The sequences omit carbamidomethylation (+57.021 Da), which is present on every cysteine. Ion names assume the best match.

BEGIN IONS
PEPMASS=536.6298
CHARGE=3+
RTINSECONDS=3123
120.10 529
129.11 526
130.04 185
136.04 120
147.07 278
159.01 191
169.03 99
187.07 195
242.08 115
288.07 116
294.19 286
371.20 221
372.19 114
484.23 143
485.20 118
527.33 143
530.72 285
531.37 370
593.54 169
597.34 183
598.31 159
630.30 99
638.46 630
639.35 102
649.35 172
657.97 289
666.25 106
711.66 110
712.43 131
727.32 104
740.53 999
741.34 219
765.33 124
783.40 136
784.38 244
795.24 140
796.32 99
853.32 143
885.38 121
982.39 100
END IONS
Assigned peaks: 147.07: y1, 294.19: y2, 795.24: y6, 638.46: y10++, 711.66: y11++, 740.53: y12++, 593.54: b10++, 657.97: b11++, 129.11: y1-H2O, 169.03: b2-NH3, 527.33: b5-NH3, 530.72: precursor-H2O+++, 120.10: imm(F)
Rank 1: KGFPNRIPFQEFK
Match probability: 99%
Formula: C77H114N20O18 | Theoretical neutral mass: 1606.8620 Da | Error: +3.5 ppm | Share of listed intensity explained: 52% | Bonds covered: 7 of 12 | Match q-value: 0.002 | Residues whose order the peaks leave open: P4-I7, P8-Q10

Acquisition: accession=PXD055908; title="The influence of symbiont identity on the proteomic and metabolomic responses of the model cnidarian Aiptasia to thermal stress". This one is from Exaiptasia diaphana. The study asks how the identity of the dinoflagellate symbiont (native Breviolum minutum versus non-native Symbiodinium microadriaticum or Durusdinium trenchii) shapes the host proteome and metabolome response of the anemone Aiptasia to heat stress. Inoculated anemones were kept at control temperature or ramped to 32 °C, with 5 replicate jars per symbiont and temperature, and the host fraction was analysed. Host fraction separated from symbionts by centrifugation, freeze-dried; proteins from metabolite-extraction pellet by filter-aided prep (SDC, reduction, alkylation, trypsin), C18 desalting; nanoLC C18 gradient, Orbitrap Fusion Lumos DDA top-20 HCD, ion-trap MS2. Recorded for this sample: material: host tissue fraction (symbionts removed). Peptides were produced with trypsin as the protease. Instrument = Orbitrap Fusion Lumos; fragmentation = HCD. Fragments were measured at unit resolution, so match them within 0.5 m/z.